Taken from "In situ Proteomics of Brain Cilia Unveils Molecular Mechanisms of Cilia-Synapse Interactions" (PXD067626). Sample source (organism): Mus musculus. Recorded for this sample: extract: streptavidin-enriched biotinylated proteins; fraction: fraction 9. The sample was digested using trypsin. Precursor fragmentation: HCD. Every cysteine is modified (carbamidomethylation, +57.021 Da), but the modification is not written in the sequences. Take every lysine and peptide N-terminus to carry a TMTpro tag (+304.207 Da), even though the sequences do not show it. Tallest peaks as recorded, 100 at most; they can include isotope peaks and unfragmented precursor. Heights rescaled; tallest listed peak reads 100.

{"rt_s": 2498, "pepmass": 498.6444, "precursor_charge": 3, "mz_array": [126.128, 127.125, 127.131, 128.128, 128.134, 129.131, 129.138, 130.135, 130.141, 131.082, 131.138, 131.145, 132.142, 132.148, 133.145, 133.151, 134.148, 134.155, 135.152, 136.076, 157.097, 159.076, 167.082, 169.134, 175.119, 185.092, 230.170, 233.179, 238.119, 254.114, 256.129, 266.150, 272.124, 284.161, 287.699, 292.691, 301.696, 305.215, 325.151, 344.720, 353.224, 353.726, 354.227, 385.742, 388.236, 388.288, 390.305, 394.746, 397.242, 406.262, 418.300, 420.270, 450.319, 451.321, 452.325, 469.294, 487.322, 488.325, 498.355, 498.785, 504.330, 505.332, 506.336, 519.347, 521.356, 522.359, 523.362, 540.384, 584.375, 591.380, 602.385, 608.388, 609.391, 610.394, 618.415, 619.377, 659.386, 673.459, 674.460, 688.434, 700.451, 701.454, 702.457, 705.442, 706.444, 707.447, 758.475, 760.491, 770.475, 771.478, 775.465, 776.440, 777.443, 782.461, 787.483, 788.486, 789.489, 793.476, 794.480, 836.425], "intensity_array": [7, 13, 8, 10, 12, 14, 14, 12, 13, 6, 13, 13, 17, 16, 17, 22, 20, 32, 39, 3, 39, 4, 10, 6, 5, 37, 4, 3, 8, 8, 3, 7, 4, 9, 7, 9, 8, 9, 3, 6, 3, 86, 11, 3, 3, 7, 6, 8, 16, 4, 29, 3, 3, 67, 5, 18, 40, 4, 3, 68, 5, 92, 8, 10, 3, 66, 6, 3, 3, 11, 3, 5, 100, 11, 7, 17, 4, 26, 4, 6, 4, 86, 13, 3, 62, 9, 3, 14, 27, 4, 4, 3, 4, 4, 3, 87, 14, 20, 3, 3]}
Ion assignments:
451.321,y1
522.359,y2
609.391,y3
706.444,y4
353.726,y4 2+
793.476,y5
397.242,y5 2+
418.300,b1
505.332,b2
602.385,b3
701.454,b4
788.486,b5
591.380,y3-H2O
688.434,y4-H2O
344.720,y4-H2O 2+
775.465,y5-H2O
388.236,y5-H2O 2+
487.322,b2-H2O
584.375,b3-H2O
770.475,b5-H2O
390.305,a1
673.459,a4
760.491,a5
131.082,internal-SA-CO
157.097,internal-SP-CO
159.076,internal-SA
167.082,internal-SP-H2O
185.092,internal-SP
238.119,internal-PSA-H2O
254.114,internal-SPS-H2O
256.129,internal-PSA
266.150,internal-SPV-H2O
272.124,internal-SPS
284.161,internal-SPV
305.215,whole tag
126.128,tag reporter
127.125,tag reporter
127.131,tag reporter
128.128,tag reporter
128.134,tag reporter
129.131,tag reporter
129.138,tag reporter
130.135,tag reporter
130.141,tag reporter
131.138,tag reporter
131.145,tag reporter
132.142,tag reporter
132.148,tag reporter
133.145,tag reporter
133.151,tag reporter
134.148,tag reporter
134.155,tag reporter
135.152,tag reporter
354.227,y4 2+ iso1
452.325,y1 iso1
488.325,b2-H2O iso1
506.336,b2 iso1
523.362,y2 iso1
610.394,y3 iso1
674.460,a4 iso1
702.457,b4 iso1
707.447,y4 iso1
771.478,b5-H2O iso1
789.489,b5 iso1
794.480,y5 iso1
Match: LSPVSPSAK
Estimated confidence: firm, 99%
Modifications: only the fixed ones
Elemental formula: C55[13C]14H118N12[15N]4O19
Calculated mass: 1492.9110 Da
Residues whose order the peaks leave open: none